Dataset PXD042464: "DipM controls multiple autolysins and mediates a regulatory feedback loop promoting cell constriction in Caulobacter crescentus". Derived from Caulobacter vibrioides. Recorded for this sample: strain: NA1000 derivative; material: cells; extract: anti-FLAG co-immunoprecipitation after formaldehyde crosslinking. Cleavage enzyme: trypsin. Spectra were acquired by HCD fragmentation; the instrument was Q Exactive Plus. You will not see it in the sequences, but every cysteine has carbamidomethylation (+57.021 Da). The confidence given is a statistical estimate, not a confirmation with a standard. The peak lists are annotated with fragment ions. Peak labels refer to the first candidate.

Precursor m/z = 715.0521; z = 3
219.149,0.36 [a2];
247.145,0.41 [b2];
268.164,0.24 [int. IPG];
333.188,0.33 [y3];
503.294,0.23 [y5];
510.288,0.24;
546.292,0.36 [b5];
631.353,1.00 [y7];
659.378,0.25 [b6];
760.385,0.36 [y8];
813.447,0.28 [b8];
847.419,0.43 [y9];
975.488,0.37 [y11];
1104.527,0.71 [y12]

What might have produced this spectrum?
FVLADIPGLIEGASEGAGLGTR [99%]

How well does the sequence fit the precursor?
The theoretical value, m/z 715.0513, yields a relative error of +1.1 ppm.

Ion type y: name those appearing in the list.
y3, y5, y7, y8, y9, y11 and y12.

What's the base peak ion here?
m/z 631.353, ion y7, the last 7 residues (GAGLGTR), charge 1+.